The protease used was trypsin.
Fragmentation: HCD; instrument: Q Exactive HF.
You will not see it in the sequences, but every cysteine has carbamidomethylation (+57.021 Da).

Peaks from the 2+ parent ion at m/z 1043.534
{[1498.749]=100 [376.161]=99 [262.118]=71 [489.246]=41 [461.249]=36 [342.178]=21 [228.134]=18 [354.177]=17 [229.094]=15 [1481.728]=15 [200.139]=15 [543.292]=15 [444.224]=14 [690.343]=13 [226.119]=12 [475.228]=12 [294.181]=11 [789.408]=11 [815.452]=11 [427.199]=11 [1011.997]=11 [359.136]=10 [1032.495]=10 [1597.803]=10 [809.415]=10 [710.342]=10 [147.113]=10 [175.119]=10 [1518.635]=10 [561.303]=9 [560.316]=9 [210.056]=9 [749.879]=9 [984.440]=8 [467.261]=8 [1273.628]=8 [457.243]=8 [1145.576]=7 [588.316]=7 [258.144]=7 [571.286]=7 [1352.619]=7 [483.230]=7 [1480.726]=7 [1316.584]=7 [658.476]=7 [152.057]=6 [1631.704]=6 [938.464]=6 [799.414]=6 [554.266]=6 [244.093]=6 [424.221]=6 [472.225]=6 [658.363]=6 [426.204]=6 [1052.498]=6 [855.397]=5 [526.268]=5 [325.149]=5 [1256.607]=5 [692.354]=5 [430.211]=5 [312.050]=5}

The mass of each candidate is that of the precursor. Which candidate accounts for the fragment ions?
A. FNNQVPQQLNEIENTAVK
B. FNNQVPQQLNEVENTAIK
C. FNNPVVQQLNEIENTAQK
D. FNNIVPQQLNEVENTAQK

D

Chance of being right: 0.99
Ion assignments: 1498.749 (y13) | 376.161 (b3) | 262.118 (b2) | 489.246 (b4) | 461.249 (a4) | 342.178 (internal NNI) | 228.134 (internal NI) | 354.177 (internal PQQ) | 229.094 (internal NN) | 1481.728 (y13-NH3) | 200.139 (internal NI-CO) | 543.292 (y5-H2O) | 690.343 (y6) | 226.119 (internal PQ) | 789.408 (y7) | 359.136 (b3-NH3) | 1032.495 (y9) | 1597.803 (y14) | 710.342 (internal PQQLNE) | 147.113 (y1) | 561.303 (y5) | 560.316 (a5) | 749.879 (y13^2) | 467.261 (internal PQQL) | 1273.628 (y11) | 1145.576 (y10) | 588.316 (b5) | 258.144 (y2-NH3) | 571.286 (b5-NH3) | 1480.726 (y13-H2O) | 799.414 (y14^2) | 244.093 (internal NE) | 472.225 (b4-NH3) | 1256.607 (y11-NH3) | 692.354 (y12-H2O^2)